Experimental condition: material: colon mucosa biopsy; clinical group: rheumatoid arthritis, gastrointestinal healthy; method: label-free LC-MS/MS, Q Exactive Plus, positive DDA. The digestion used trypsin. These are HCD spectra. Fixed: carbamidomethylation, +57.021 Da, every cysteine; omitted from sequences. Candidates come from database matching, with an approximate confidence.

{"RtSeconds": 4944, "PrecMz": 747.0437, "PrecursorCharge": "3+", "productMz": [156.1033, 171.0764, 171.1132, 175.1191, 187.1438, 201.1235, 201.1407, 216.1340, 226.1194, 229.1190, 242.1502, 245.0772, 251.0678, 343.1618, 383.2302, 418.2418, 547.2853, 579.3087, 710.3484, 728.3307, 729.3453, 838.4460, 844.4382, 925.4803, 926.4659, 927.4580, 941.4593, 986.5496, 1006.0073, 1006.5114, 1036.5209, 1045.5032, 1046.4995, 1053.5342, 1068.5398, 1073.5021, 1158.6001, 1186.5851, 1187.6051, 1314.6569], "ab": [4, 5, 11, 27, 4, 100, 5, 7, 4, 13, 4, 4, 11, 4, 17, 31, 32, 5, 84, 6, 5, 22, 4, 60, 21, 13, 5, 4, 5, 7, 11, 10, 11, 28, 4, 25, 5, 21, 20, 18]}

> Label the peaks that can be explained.
m/z 175.1191: y(1)+
m/z 418.2418: y(4)+
m/z 547.2853: y(5)+
m/z 710.3484: y(6)+
m/z 838.4460: y(7)+
m/z 925.4803: y(8)+
m/z 1053.5342: y(9)+
m/z 1006.0073: y(17)++
m/z 229.1190: b(2)+
m/z 343.1618: b(3)+
m/z 728.3307: b(6)+
m/z 1073.5021: b(9)+
m/z 1186.5851: b(10)+
m/z 1314.6569: b(11)+
m/z 201.1235: a(2)+
m/z 1045.5032: a(9)+
m/z 1158.6001: a(10)+
m/z 216.1340: internal-SK
m/z 242.1502: internal-LQ
m/z 1006.5114: y(17)++ M+1
m/z 1046.4995: a(9)+ M+1

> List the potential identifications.
DINDNRPTFLQSKYEGSVR [0.99]

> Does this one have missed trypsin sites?
Missed cleavage count: 1; located after K13.

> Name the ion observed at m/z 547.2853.
For m/z 547.2853, the assignment is y(5)+: the last 5 residues (EGSVR), charge 1+.

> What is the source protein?
Cadherin-17 (CDH17, Q12864), residues 118 to 136.